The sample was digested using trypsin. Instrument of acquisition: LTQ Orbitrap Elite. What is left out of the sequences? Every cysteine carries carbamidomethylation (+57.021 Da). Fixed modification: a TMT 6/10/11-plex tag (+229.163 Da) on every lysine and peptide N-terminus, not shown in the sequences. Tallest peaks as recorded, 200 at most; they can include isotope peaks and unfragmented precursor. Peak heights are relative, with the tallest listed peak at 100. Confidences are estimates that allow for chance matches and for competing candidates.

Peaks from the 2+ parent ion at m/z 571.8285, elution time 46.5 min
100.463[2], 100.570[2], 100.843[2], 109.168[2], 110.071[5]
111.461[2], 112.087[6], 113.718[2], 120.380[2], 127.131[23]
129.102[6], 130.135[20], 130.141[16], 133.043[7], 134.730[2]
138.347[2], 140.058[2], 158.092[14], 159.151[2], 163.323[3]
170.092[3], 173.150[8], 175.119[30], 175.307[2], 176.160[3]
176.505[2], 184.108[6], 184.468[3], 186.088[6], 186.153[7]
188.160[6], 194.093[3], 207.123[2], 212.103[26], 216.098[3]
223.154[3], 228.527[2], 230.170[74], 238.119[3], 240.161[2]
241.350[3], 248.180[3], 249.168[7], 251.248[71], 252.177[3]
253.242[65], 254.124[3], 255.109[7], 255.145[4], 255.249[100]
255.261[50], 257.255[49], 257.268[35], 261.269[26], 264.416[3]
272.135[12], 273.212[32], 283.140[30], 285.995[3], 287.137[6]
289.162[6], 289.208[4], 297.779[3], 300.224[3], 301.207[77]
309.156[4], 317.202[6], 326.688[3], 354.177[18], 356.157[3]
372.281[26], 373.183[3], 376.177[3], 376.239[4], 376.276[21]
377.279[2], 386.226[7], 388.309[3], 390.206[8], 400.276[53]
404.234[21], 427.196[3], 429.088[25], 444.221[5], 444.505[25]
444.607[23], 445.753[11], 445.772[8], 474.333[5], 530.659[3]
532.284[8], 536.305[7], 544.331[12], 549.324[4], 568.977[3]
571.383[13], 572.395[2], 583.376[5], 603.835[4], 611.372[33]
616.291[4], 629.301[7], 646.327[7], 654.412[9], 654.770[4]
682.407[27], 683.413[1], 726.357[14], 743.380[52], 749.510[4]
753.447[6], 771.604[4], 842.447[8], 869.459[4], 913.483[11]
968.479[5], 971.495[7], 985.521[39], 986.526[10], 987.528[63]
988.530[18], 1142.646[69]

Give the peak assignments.
175.119 → y1
289.162 → y2
390.206 → y3
532.284 → y5
646.327 → y6
743.380 → y7
842.447 → y8
301.207 → b1
400.276 → b2
611.372 → b4
682.407 → b5
753.447 → b6
158.092 → y1-NH3
272.135 → y2-NH3
373.183 → y3-NH3
444.221 → y4-NH3
629.301 → y6-NH3
726.357 → y7-NH3
273.212 → a1
372.281 → a2
583.376 → a4
654.412 → a5
1142.646 → p
283.140 → internal-PNA
287.137 → internal-ATN
354.177 → internal-PNAA
112.087 → imm R-NH3
230.170 → tag ion
127.131 → reporter
130.135 → reporter
130.141 → reporter
683.413 → b5 isotope

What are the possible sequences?
AVPNAATNR - 99%

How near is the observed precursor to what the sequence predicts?
The error is +1.6 ppm relative to the theoretical m/z of 571.8276.

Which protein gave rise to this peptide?
Cytochrome c oxidase assembly homolog 15 (yeast) (A0A3Q2CB02), residues 58 to 66 (other genes whose proteins hold it: 1).